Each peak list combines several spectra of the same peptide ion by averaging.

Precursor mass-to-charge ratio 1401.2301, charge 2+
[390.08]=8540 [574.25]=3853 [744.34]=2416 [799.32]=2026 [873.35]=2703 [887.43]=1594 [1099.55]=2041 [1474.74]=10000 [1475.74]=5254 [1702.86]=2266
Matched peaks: 1474.74 is y14; 1702.86 is y16; 1099.55 is b10; 1475.74 is y14 13C
Top candidate: LLEPYEIAAVEVPEESMGSVVELLGK (low)

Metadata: organism=Zea mays. Fragmentation = HCD. MS2 resolution: low (0.5 m/z tolerance).